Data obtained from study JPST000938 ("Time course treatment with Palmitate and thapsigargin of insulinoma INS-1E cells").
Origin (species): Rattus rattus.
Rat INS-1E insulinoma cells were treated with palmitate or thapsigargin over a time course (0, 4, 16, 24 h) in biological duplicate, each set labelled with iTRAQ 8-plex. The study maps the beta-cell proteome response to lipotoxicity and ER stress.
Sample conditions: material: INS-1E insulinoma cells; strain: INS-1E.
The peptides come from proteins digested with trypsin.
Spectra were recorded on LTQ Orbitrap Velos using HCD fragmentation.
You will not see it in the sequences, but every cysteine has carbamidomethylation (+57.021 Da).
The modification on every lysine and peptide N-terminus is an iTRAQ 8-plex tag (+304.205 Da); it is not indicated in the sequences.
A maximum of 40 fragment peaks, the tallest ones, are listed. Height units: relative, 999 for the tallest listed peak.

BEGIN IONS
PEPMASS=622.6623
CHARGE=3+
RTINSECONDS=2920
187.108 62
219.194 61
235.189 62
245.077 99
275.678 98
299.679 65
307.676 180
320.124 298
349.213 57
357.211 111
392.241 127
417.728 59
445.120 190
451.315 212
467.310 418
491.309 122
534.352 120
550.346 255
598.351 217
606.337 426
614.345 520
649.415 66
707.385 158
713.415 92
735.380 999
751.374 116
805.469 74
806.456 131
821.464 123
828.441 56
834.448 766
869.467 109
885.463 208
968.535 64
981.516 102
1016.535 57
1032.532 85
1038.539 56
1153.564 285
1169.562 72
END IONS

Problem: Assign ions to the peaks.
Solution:
int DE 245.08
y2^2 307.68
int FGD 320.12
y3^2 357.21
b1 392.24
y1 451.32
b2 491.31
b3 606.34
y2 614.35
a4 707.39
y3 713.42
b4 735.38
a5 806.46
y4 828.44
b5 834.45
y5 885.46
b6 981.52
y6 1032.53
b7 1038.54
b8 1153.56

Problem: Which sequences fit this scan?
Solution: SVDEVFGDVM(diox)K (90%)

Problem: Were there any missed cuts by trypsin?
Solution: Missed sites: 0.

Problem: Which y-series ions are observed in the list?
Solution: y1, y2, y3, y4, y5 and y6.

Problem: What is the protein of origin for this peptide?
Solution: UMP-CMP kinase (Cmpk1, Q4KM73, Rattus norvegicus), residues 180 to 190.

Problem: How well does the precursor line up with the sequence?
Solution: Calculated m/z: 622.6640; error: -2.7 ppm.